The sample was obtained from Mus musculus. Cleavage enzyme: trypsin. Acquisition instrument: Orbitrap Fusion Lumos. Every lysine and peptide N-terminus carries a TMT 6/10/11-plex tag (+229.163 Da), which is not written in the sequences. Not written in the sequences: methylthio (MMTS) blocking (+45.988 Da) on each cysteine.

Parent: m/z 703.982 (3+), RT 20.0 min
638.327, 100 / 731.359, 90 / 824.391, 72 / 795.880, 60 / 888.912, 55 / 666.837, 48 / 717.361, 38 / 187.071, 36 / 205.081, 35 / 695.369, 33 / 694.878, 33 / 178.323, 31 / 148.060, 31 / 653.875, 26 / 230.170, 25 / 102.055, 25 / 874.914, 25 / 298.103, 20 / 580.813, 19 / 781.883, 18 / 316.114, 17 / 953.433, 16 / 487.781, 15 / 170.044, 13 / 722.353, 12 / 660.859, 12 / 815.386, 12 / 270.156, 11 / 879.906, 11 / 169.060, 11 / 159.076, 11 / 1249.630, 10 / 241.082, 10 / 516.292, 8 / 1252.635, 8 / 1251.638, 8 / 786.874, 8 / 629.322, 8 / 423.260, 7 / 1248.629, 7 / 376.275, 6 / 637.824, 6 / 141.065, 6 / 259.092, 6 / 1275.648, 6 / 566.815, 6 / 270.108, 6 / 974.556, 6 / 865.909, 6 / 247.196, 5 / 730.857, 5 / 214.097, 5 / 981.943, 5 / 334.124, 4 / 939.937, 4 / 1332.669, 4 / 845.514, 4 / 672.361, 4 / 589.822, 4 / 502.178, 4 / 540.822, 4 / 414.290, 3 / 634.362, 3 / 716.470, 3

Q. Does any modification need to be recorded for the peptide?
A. No, there is none to report.

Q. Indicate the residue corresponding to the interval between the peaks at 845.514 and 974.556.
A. Between the peaks lies a gap of 129.042, matching glutamate (E), for which the residue mass is 129.043.

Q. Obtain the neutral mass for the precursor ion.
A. 2108.924 Da, the result of (m/z minus 1.00728) times 3.

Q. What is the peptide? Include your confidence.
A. KEEEGEDGEEGEEGE
Conf.: confident

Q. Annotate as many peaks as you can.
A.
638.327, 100 [b7²⁺] / 731.359, 90 [b9²⁺] / 824.391, 72 [b11²⁺] / 795.880, 60 [b10²⁺] / 888.912, 55 [b12²⁺] / 666.837, 48 [b8²⁺] / 717.361, 38 [?] / 187.071, 36 [y2-H2O] / 205.081, 35 [y2] / 695.369, 33 [?] / 694.878, 33 [?] / 178.323, 31 [?] / 148.060, 31 [y1] / 653.875, 26 [?] / 230.170, 25 [cleaved tag] / 102.055, 25 [imm(E)] / 874.914, 25 [?] / 298.103, 20 [?] / 580.813, 19 [b6²⁺] / 781.883, 18 [?] / 316.114, 17 [y3-H2O] / 953.433, 16 [b13²⁺] / 487.781, 15 [b4²⁺] / 170.044, 13 [?] / 722.353, 12 [b9-H2O²⁺] / 660.859, 12 [?] / 815.386, 12 [b11-H2O²⁺] / 270.156, 11 [?] / 879.906, 11 [b12-H2O²⁺] / 169.060, 11 [?] / 159.076, 11 [?] / 1249.630, 10 [?] / 241.082, 10 [int. EE-H2O] / 516.292, 8 [b5²⁺] / 1252.635, 8 [?] / 1251.638, 8 [?] / 786.874, 8 [b10-H2O²⁺] / 629.322, 8 [b7-H2O²⁺] / 423.260, 7 [b3²⁺] / 1248.629, 7 [?] / 376.275, 6 [?] / 637.824, 6 [?] / 141.065, 6 [?] / 259.092, 6 [int. EE] / 1275.648, 6 [b7] / 566.815, 6 [?] / 270.108, 6 [?] / 974.556, 6 [b4] / 865.909, 6 [?] / 247.196, 5 [?] / 730.857, 5 [?] / 214.097, 5 [?] / 981.943, 5 [b14²⁺] / 334.124, 4 [y3] / 939.937, 4 [?] / 1332.669, 4 [b8] / 845.514, 4 [b3] / 672.361, 4 [?] / 589.822, 4 [?] / 502.178, 4 [y5-H2O] / 540.822, 4 [?] / 414.290, 3 [?] / 634.362, 3 [?] / 716.470, 3 [b2]